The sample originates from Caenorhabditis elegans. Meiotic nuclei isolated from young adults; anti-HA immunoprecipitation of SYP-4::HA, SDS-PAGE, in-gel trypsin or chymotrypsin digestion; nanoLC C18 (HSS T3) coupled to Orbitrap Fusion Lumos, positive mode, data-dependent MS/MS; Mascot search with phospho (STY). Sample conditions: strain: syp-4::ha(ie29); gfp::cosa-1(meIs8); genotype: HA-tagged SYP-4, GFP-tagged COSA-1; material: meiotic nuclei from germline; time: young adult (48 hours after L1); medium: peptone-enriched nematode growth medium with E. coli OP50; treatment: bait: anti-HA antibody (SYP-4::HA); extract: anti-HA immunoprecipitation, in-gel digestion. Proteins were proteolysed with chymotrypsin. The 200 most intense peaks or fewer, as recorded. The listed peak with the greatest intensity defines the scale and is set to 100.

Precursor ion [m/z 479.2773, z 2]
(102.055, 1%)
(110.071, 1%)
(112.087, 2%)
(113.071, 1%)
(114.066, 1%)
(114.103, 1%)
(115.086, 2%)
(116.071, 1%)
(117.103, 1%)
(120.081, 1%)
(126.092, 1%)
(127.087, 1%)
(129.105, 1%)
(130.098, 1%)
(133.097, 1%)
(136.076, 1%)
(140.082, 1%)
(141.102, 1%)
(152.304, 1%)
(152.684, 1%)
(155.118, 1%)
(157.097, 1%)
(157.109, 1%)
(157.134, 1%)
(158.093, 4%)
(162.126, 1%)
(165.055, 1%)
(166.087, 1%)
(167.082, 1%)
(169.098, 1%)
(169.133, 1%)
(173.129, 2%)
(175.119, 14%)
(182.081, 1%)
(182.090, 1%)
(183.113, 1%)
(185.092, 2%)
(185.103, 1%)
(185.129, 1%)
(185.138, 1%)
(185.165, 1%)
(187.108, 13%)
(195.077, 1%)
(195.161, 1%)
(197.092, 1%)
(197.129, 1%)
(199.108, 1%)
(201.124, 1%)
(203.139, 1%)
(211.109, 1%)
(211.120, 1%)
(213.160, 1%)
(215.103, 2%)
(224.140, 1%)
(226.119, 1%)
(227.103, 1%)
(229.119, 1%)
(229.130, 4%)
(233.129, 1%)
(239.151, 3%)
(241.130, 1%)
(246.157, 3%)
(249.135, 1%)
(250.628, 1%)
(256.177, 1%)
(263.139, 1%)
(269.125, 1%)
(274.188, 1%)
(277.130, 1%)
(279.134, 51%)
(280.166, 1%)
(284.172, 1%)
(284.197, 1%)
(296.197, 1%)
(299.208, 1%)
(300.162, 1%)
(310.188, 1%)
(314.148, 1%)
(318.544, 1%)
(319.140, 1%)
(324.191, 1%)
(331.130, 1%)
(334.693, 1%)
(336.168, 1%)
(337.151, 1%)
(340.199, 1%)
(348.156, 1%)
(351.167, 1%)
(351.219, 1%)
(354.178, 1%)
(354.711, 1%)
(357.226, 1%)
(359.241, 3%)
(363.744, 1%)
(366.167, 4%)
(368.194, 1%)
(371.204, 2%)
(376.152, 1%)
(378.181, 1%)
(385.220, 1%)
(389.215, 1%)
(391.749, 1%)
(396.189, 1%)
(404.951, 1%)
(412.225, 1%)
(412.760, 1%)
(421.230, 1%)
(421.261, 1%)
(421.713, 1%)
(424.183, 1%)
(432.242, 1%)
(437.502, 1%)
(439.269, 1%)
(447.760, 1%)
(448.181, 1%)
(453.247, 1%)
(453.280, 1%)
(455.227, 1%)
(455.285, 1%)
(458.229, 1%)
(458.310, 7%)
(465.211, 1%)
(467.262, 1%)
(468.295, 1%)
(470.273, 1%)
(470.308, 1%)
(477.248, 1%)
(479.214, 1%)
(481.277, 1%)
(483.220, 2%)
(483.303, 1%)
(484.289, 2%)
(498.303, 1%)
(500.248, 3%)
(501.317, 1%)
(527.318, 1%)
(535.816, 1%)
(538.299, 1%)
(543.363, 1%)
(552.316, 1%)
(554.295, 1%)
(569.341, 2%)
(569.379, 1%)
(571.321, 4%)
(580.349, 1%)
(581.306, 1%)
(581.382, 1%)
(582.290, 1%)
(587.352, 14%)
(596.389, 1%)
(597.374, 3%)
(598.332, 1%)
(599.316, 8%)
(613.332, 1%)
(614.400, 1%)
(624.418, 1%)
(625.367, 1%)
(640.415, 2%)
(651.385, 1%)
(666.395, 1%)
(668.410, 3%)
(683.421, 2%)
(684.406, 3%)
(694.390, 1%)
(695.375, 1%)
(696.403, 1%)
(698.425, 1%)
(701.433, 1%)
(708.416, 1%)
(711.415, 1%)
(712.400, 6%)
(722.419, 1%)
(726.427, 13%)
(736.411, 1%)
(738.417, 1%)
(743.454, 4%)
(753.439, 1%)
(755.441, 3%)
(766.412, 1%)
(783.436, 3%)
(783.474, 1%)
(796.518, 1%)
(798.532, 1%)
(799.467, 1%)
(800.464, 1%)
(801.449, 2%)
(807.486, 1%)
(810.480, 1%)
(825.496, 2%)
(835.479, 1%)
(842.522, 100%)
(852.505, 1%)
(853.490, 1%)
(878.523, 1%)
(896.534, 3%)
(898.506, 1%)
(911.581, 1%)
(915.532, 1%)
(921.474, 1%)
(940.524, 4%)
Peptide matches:
1) DVREVIAR | 99%
PTMs: none
Calculated monoisotopic mass: 956.5403 Da
Mass error: -0.3 ppm
Share of listed intensity explained: 66%
Cleavages seen: 7 of 7
Species: Caenorhabditis elegans
Measured neutral mass: 956.540 Da
Peptide ends: one end was not made by the enzyme
Order not shown by the fragments: none
Explained peaks: 175.119 y1+, 246.157 y2+, 359.241 y3+, 458.310 y4+, 587.352 y5+, 743.454 y6+, 842.522 y7+, 215.103 b2+, 371.204 b3+, 500.248 b4+, 250.628 b4++, 599.316 b5+, 300.162 b5++, 712.400 b6+, 783.436 b7+, 157.109 y1-H2O+, 158.093 y1-NH3+, 229.130 y2-NH3+, 569.341 y5-H2O+, 726.427 y6-NH3+, 825.496 y7-NH3+, 412.760 y7-H2O++, 197.092 b2-H2O+, 354.178 b3-NH3+, 483.220 b4-NH3+, 581.306 b5-H2O+, 582.290 b5-NH3+, 694.390 b6-H2O+, 695.375 b6-NH3+, 766.412 b7-NH3+, 187.108 a2+, 571.321 a5+, 684.406 a6+, 755.441 a7+, 470.273 parent-H2O++, 157.134 internal IA-CO, 185.129 internal IA, 185.165 internal VI-CO, 201.124 internal EV-CO, 211.109 internal EV-H2O, 213.160 internal VI, 229.119 internal EV, 256.177 internal VR, 284.197 internal VIA, 385.220 internal VRE, 484.289 internal VREV, 498.303 internal REVI, 102.055 immonium E, 112.087 immonium R-NH3